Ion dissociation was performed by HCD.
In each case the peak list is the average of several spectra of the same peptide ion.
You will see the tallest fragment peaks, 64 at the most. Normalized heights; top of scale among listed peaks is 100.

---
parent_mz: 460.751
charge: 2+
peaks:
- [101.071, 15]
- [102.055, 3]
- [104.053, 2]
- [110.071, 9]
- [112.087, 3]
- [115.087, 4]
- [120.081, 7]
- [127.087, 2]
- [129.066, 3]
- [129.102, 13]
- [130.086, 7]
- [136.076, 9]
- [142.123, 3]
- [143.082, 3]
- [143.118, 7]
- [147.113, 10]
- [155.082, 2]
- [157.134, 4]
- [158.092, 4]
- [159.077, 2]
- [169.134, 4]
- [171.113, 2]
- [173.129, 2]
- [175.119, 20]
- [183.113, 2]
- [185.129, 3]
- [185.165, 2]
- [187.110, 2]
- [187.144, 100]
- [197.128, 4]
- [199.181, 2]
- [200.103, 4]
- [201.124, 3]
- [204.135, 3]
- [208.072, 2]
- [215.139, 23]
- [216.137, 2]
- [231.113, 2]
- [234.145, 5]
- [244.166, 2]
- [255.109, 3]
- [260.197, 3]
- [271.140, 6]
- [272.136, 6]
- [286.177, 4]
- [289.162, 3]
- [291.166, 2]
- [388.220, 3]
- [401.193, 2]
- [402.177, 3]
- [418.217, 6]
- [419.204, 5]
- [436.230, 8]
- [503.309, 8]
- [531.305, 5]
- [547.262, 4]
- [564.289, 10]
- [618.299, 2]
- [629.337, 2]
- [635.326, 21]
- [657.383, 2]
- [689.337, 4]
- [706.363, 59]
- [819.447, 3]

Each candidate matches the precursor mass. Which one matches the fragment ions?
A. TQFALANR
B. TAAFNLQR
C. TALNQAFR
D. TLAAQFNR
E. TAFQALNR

D, TLAAQFNR. Ion matches (b and y): 3 for A, 2 for B, 4 for C, 9 for D and 3 for E.

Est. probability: 0.99
Fragment ions: imm(Q) (101.071), imm(R-NH3) (112.087), int AA-CO (115.087), imm(F) (120.081), int AA (143.082), int LA-CO (157.134), y1-NH3 (158.092), y1 (175.119), int LA (185.129), a2 (187.144), b2-H2O (197.128), int AQ (200.103), b2 (215.139), int AAQ (271.140), y2-NH3 (272.136), b3 (286.177), y2 (289.162), y3-H2O (418.217), y3-NH3 (419.204), y3 (436.230), y4-NH3 (547.262), y4 (564.289), y5-NH3 (618.299), y5 (635.326), y6-NH3 (689.337), y6 (706.363), y7 (819.447)